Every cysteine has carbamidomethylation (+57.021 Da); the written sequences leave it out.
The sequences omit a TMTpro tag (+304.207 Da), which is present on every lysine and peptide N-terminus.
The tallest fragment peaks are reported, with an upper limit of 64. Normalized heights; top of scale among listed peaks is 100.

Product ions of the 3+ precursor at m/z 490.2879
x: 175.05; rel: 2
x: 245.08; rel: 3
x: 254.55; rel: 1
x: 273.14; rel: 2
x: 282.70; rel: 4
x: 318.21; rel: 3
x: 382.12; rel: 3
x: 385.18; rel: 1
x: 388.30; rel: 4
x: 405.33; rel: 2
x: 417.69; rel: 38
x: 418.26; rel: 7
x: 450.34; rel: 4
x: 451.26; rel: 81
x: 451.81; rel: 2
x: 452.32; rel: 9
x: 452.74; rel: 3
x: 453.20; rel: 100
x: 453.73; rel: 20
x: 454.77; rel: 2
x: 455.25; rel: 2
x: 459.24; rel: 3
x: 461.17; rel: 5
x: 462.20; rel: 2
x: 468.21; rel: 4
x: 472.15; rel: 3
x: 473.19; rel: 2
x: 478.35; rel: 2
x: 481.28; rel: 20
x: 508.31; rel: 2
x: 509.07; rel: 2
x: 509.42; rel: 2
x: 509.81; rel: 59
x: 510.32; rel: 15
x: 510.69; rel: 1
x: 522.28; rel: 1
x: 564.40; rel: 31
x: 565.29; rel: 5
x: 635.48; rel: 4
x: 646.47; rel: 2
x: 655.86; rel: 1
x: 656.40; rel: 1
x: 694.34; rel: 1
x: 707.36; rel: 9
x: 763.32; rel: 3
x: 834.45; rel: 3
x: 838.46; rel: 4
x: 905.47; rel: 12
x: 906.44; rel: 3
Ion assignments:
y1	451.26
y2	564.40
y2^2	282.70
y3	635.48
b4	763.32
b4^2	382.12
b5	834.45
b5^2	417.69
b6	905.47
b6^2	453.20
b7^2	509.81
y2+i	565.29
b6+i	906.44
Candidate peptides:
  EAEEAALK, probability 0.99
Modified residues: only the fixed ones
Molecular formula: C52[13C]14H111N11[15N]4O21
Explained intensity: 69%
Cleavages seen: 4 of 7
Neutral mass: 1467.842 Da

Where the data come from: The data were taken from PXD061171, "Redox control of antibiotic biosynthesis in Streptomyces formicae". Derived from Streptomyces formicae. Proteolysis was carried out with trypsin. For these measurements the instrument was Orbitrap Eclipse and fragmentation was done by CID. Fragments were measured at unit resolution, so match them within 0.5 m/z.